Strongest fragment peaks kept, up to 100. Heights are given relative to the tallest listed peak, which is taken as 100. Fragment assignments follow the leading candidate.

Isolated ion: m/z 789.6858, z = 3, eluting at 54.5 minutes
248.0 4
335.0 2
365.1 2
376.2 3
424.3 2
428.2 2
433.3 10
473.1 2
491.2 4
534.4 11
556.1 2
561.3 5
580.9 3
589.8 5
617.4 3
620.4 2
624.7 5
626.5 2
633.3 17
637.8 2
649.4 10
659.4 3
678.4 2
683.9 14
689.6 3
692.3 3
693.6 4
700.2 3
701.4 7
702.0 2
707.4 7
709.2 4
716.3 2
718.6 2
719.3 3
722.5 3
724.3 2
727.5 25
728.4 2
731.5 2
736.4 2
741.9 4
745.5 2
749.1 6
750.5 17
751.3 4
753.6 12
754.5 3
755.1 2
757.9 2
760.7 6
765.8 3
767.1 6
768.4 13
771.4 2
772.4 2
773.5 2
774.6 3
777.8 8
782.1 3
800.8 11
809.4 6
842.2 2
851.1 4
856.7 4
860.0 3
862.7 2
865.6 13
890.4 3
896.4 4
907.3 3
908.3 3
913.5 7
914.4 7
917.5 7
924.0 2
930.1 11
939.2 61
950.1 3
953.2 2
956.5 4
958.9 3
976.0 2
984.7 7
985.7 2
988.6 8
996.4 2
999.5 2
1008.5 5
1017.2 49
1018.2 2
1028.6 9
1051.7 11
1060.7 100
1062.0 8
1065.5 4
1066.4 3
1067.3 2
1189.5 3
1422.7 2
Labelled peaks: 433.3 is y2 +GK[+229.1629]; 534.4 is y3 +T; 649.4 is y4 +D; 750.5 is y5 +T; 913.5 is y6 +Y; 561.3 is y8^2 +HA; 589.8 is y9^2 +G; 633.3 is y10^2 +S; 683.9 is y11^2 +T; 727.5 is y12^2 +S; 865.6 is y14^2 +EF; 939.2 is y15^2 +M[+15.9949]; 988.6 is y16^2 +V; 1017.2 is y17^2 +G; 1060.7 is y18^2 +S; 248.0 is b2 +SC[+57.0215]; 491.2 is b5 +SGV; 914.4 is b8 +M[+15.9949]EF; 1189.5 is b11 +STS; 692.3 is b13^2 +GH; 809.4 is b15^2 +AY; 860.0 is b16^2 +T; 917.5 is b17^2 +D; 930.1 is y15-H2O^2; 1051.7 is y18-H2O^2; 896.4 is b8-H2O
Peptide: SC[+57.0215]SGVM[+15.9949]EFSTSGHAYTDTGK[+229.1629], 0.99
Modified residues: carbamidomethylation on C2, oxidation on M6 and a TMT 6/10/11-plex tag on K20; Share of listed intensity explained: 61%; Backbone bonds with an ion: 16 of 19; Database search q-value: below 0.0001; Organism: Homo sapiens

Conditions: Species sampled: Homo sapiens. The sample: strain: SH-SY5Y; material: cell lysate; extract: streptavidin enrichment of probe-labelled proteins. Cleavage enzyme: trypsin. The instrument in this experiment was Orbitrap Fusion Lumos; ions were fragmented by CID. Fragment masses are of low resolution, good to about 0.5 m/z.